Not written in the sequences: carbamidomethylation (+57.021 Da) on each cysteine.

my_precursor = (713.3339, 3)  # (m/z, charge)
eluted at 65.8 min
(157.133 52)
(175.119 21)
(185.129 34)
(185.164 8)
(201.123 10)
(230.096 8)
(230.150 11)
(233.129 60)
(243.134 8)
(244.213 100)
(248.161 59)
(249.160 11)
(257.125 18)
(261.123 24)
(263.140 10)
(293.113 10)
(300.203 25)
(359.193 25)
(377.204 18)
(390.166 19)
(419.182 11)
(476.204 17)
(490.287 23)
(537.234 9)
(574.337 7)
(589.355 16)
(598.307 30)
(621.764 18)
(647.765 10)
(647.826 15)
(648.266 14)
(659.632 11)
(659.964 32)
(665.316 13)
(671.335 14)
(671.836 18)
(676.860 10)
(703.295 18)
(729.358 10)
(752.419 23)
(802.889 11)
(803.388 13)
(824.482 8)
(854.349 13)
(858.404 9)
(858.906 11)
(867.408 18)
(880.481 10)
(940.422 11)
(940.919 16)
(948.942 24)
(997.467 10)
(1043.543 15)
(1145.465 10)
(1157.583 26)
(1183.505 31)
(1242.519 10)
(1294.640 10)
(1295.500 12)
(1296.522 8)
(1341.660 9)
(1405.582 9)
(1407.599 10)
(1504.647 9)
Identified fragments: 248.16 -> y2+, 1157.58 -> y9+, 359.19 -> y3-H2O+, 948.94 -> y14++, 490.29 -> y4+, 752.42 -> y6+, 390.17 -> int(PYE), 377.20 -> y3+, 867.41 -> y13++, 940.92 -> y14-NH3++ isotope, 589.36 -> y5+, 647.83 -> y10++, 1043.54 -> y8+, 665.32 -> y15+++, 803.39 -> y12++ isotope, 802.89 -> y12++, 858.91 -> y13-NH3++, 940.42 -> y14-NH3++, 230.15 -> y2-H2O+, 997.47 -> y15++, 1294.64 -> y10+, 880.48 -> y7+, 729.36 -> y11++, 537.23 -> int(PYEF), 858.40 -> y13-H2O++
Possible peptides:
1. GSPYEFYHNYQYVIETK: high, 99%
Theoretical neutral mass: 2136.9793 Da; Precursor error: +0.3 ppm; Matched intensity: 37%; Cleavages seen: 14 of 16; Organism: Entamoeba histolytica; Precursor neutral mass: 2136.980 Da

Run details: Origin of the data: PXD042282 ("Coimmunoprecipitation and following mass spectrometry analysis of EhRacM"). The sample was obtained from Entamoeba histolytica HM-1:IMSS. Sample details: strain: HM-1:IMSS; material: trophozoites; genotype: empty vector (pEhEx-HA mock); treatment: DSP crosslinking; medium: BIS medium; extract: anti-HA co-immunoprecipitation eluate. The proteins had been digested by trypsin. MS instrument: Orbitrap Fusion Lumos.